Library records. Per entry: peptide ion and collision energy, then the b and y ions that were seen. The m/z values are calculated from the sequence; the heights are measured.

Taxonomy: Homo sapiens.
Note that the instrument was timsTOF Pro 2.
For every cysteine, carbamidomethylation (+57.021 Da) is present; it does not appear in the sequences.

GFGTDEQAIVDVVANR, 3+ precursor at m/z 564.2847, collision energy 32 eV
279.672	16	y5++
289.162	18	y2
360.199	27	y3
363.166	13	b4
459.267	41	y4
558.336	48	y5
607.330	9	y11++
673.363	57	y6
735.294	13	b7
772.431	100	y7
806.332	23	b8
885.515	16	y8
919.416	17	b9
956.552	9	y9
1018.484	14	b10
1084.611	7	y10
1133.511	8	b11

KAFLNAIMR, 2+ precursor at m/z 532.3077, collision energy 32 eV
347.208	25	b3
490.281	51	y4
574.335	25	b5
604.324	32	y5
717.408	46	y6
864.476	80	y7
935.513	100	y8

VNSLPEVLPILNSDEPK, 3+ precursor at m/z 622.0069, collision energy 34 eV
458.243	10	y8++
506.769	99	y9++
640.330	70	b6
689.310	69	y6
739.398	100	b7
802.394	80	y7
852.483	57	b8
915.478	55	y8
1012.531	59	y9
1125.615	55	y10

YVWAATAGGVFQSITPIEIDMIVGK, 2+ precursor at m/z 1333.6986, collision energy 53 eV
204.134	67	y2
303.203	53	y3
416.287	79	y4
449.218	55	b3
520.255	45	b4
591.293	57	b5
662.354	99	y6
692.340	38	b6
763.377	55	b7
775.438	34	y7
820.399	66	b8
877.420	39	b9
904.481	59	y8
976.489	100	b10
1114.618	15	y10
1123.557	43	b11
1215.665	40	y11
1328.749	28	y12
1338.648	6	b13
1415.781	32	y13
1451.732	46	b14
1690.908	59	y15

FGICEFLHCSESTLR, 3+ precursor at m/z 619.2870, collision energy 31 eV
476.283	37	y4
495.227	26	y8++
551.769	58	y9++
582.752	35	b9++
605.325	29	y5
607.254	4	b5
625.303	34	y10++
689.825	17	y11++
692.357	26	y6
754.323	13	b6
769.840	80	y12++
826.382	36	y13++
852.388	35	y7
854.893	100	y14++
867.407	3	b7
989.447	23	y8
1102.531	3	y9

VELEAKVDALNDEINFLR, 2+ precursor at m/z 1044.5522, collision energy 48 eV
288.203	74	y2
471.245	100	b4
542.282	72	b5
549.314	77	y4
662.398	60	y5
670.377	36	b6
769.445	54	b7
791.441	33	y6
884.472	47	b8
906.468	36	y7
955.509	28	b9
1020.511	60	y8
1068.594	37	b10
1133.595	28	y9
1182.636	90	b11
1204.632	22	y10
1297.663	51	b12
1319.659	51	y11
1418.727	36	y12
1546.822	57	y13